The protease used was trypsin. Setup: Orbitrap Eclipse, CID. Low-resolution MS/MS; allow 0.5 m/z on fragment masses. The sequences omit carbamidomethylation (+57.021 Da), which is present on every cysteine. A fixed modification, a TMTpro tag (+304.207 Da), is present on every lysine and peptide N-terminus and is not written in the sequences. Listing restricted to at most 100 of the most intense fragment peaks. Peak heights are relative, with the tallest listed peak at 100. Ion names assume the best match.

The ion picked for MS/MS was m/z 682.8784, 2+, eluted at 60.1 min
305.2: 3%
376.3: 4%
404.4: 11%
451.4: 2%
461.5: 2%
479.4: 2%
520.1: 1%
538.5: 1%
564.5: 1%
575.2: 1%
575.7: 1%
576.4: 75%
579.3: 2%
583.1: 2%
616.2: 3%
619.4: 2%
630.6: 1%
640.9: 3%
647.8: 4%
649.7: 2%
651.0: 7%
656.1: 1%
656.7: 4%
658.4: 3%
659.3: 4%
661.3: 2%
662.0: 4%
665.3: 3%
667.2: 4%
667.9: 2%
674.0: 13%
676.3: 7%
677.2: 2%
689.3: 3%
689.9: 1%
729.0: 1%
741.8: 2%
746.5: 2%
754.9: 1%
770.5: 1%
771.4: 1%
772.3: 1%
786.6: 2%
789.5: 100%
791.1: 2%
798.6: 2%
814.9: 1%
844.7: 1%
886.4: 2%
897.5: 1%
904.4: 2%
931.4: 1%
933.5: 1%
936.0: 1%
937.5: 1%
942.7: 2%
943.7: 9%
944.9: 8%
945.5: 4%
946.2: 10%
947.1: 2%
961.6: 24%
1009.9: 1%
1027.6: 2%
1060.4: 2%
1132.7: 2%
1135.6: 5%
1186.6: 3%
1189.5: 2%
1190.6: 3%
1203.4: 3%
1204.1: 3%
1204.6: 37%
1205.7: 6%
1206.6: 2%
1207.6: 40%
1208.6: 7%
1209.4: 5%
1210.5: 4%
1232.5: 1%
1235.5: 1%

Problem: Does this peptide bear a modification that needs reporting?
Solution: Nope.

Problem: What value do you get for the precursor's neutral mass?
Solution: 1363.742 Da, i.e. (m/z − 1.00728) × 2.

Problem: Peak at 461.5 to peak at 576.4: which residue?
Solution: Peak-to-peak difference 114.9; matches aspartate (D), residue mass 115.0.

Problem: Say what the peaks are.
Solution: y5 at 579.3 | y7 +LP at 789.5 | y9 +GD at 961.6 | b1 +V at 404.4 | b2 +G at 461.5 | b3 +D at 576.4 | b5 +LP at 786.6 | b9 at 1190.6 | y6-H2O at 658.4 | y6-NH3 at 659.3 | y8-H2O at 886.4 | a1 at 376.3 | precursor-H2O^2 at 674.0

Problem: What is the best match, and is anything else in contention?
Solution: VGDLPPGSYR
Certainty: secure

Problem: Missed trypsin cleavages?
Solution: Missed sites: 0.